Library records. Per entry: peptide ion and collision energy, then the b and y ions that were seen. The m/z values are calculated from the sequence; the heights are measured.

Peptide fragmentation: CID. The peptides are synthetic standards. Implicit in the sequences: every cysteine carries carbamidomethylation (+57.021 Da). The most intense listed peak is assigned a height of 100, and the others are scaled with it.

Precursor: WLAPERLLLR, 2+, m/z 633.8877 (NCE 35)
288.203	8	y2
300.171	47	b2
335.740	37	y5²⁺
371.208	27	b3
377.206	1	b6²⁺
400.261	2	y6²⁺
401.287	10	y3
433.748	1	b7²⁺
448.787	46	y7²⁺
468.261	7	b4
484.306	53	y8²⁺
490.290	4	b8²⁺
514.371	33	y4
540.848	24	y9²⁺
597.303	13	b5
670.472	30	y5
753.404	12	b6
799.515	2	y6
866.488	8	b7
896.568	23	y7
967.605	18	y8
979.572	25	b8
1080.689	2	y9
1092.656	100	b9

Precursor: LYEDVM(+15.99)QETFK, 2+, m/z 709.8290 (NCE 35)
277.155	27	b2
294.181	9	y2
326.669	1	y5²⁺
395.229	20	y3
400.186	2	y6²⁺
406.197	11	b3
449.721	3	y7²⁺
507.234	4	y8²⁺
521.224	11	b4
524.271	19	y4
620.293	20	b5
652.330	31	y5
653.287	47	y10²⁺
767.328	12	b6
799.365	67	y6
895.387	9	b7
898.434	23	y7
1013.461	69	y8
1024.429	13	b8
1125.477	15	b9
1142.503	100	y9
1272.545	7	b10
1305.567	3	y10

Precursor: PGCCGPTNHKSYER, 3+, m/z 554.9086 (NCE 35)
175.119	11	y1
304.162	2	y2
315.112	17	b3
341.680	3	y5²⁺
410.209	18	y6²⁺
467.225	12	y3
467.230	12	y7²⁺
475.143	11	b4
491.187	11	b9²⁺
517.754	3	y8²⁺
532.164	5	b5
554.257	2	y4
555.234	1	b10²⁺
566.281	10	y9²⁺
594.791	35	y10²⁺
598.750	2	b11²⁺
629.217	1	b6
674.807	42	y11²⁺
680.282	1	b12²⁺
682.352	38	y5
730.265	6	b7
744.803	20	b13²⁺
754.822	46	y12²⁺
783.333	100	y13²⁺
819.411	7	y6
844.308	10	b8
933.454	2	y7
981.367	7	b9
1034.501	1	y8
1131.554	1	y9
1188.576	1	y10
1348.606	1	y11

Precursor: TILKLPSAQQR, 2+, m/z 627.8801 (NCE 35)
215.139	5	b2
285.205	1	b5²⁺
295.156	1	y5²⁺
303.178	1	y2
328.223	5	b3
343.683	1	y6²⁺
377.247	1	b7²⁺
400.225	1	y7²⁺
431.236	1	y3
456.318	9	b4
464.272	9	y8²⁺
476.795	1	b9²⁺
502.273	1	y4
520.814	19	y9²⁺
540.824	1	b10²⁺
569.402	34	b5
577.356	1	y10²⁺
589.305	2	y5
666.455	1	b6
686.358	100	y6
753.487	1	b7
799.442	37	y7
824.524	1	b8
927.537	8	y8
952.583	1	b9
1040.621	4	y9
1080.641	1	b10
1153.705	1	y10

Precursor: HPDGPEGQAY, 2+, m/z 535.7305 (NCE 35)
182.081	24	y1
235.119	3	b2
253.118	25	y2
317.135	1	b6²⁺
345.646	1	b7²⁺
350.146	1	b3
381.177	1	y3
407.167	1	b4
409.675	12	b8²⁺
438.198	8	y4
445.194	100	b9²⁺
504.220	2	b5
567.241	1	y5
633.263	15	b6
664.294	1	y6
690.284	3	b7
721.315	2	y7
818.343	47	b8
836.342	2	y8
889.380	55	b9
933.395	1	y9

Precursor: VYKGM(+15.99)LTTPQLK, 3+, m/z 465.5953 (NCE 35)
130.602	1	y2²⁺
147.113	2	y1
196.121	1	b3²⁺
243.158	10	y4²⁺
260.197	3	y2
263.139	12	b2
293.682	7	y5²⁺
298.149	4	b5²⁺
344.205	3	y6²⁺
354.691	11	b6²⁺
388.255	5	y3
391.234	22	b3
400.747	3	y7²⁺
405.215	49	b7²⁺
448.255	4	b4
455.739	10	b8²⁺
474.265	1	y8²⁺
485.308	71	y4
504.265	8	b9²⁺
566.823	100	y10²⁺
568.294	24	b10²⁺
586.356	64	y5
595.291	7	b5
624.836	11	b11²⁺
648.355	85	y11²⁺
687.404	21	y6
708.375	7	b6
800.488	3	y7
809.423	3	b7
910.470	2	b8
947.523	1	y8
1004.544	1	y9
1132.639	1	y10
1135.582	1	b10

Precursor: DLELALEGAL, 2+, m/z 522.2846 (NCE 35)
203.139	2	y2
229.118	4	b2
260.160	7	y3
358.161	7	b3
389.203	66	y4
471.245	18	b4
502.287	93	y5
542.282	86	b5
573.324	16	y6
655.366	100	b6
686.408	7	y7
784.409	25	b7
815.451	3	y8
841.430	3	b8
912.467	52	b9
928.535	1	y9

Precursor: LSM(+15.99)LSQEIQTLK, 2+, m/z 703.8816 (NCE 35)
201.123	1	b2
260.197	8	y2
348.159	24	b3
361.245	35	y3
366.219	1	y6²⁺
430.248	1	y7²⁺
461.243	23	b4
489.303	51	y4
530.306	8	y9²⁺
548.275	14	b5
602.387	35	y5
603.824	63	y10²⁺
647.340	24	y11²⁺
676.333	15	b6
731.430	34	y6
805.376	19	b7
859.488	53	y7
918.460	31	b8
946.520	100	y8
1046.519	33	b9
1059.604	43	y9
1147.566	12	b10
1206.640	3	y10
1260.650	23	b11
1293.672	1	y11

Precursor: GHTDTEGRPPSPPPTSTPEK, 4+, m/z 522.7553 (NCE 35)
147.113	1	y1
187.108	2	y3²⁺
195.088	2	b2
206.085	1	b4²⁺
256.609	1	b5²⁺
276.155	2	y2
281.148	1	y5²⁺
285.463	1	b8³⁺
296.135	1	b3
321.130	2	b6²⁺
349.641	1	b7²⁺
350.165	1	b10³⁺
373.208	3	y3
379.176	2	b11³⁺
380.198	1	y7²⁺
411.527	23	b12³⁺
427.691	3	b8²⁺
443.878	24	b13³⁺
464.249	2	y13³⁺
474.256	3	y4
476.218	5	b9²⁺
476.229	5	b14³⁺
477.251	23	y9²⁺
483.256	2	y14³⁺
509.911	40	b15³⁺
512.210	4	b5
524.744	1	b10²⁺
526.270	1	y15³⁺
538.922	1	b16³⁺
559.953	43	y16³⁺
561.288	3	y5
568.260	100	b11²⁺
569.293	72	y11²⁺
572.604	1	b17³⁺
616.786	14	b12²⁺
617.819	2	y12²⁺
641.253	8	b6
647.969	2	b19³⁺
662.336	5	y6
665.313	4	b13²⁺
677.664	1	y19³⁺
698.274	1	b7
724.381	1	y14²⁺
759.388	14	y7
764.363	1	b15²⁺
839.426	11	y16²⁺
854.375	1	b8
856.441	4	y8
858.403	1	b17²⁺
906.929	1	b18²⁺
947.463	1	y18²⁺

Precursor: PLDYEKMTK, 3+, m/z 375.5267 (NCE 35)
147.113	9	y1
190.104	1	y3²⁺
211.144	9	b2
248.160	8	y2
254.152	9	y4²⁺
318.673	12	y5²⁺
326.171	38	b3
379.201	3	y3
400.205	75	y6²⁺
439.210	5	b7²⁺
457.718	57	y7²⁺
489.234	25	b4
489.734	25	b8²⁺
507.296	12	y4
514.260	100	y8²⁺
618.277	12	b5
636.339	9	y5
746.372	2	b6
799.402	3	y6
914.429	1	y7

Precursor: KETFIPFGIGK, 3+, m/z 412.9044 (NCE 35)
147.113	1	y1
159.113	1	y3²⁺
180.100	1	b3²⁺
204.134	1	y2
253.634	1	b4²⁺
258.145	1	b2
261.158	1	y5²⁺
309.684	100	y6²⁺
310.176	100	b5²⁺
317.218	1	y3
358.703	5	b6²⁺
359.193	5	b3
366.226	1	y7²⁺
374.240	4	y4
432.237	2	b7²⁺
439.760	1	y8²⁺
460.747	1	b8²⁺
506.261	34	b4
517.289	1	b9²⁺
521.308	4	y5
618.361	44	y6
619.345	48	b5
716.398	1	b6
731.445	1	y7
878.513	1	y8
920.488	1	b8
979.561	1	y9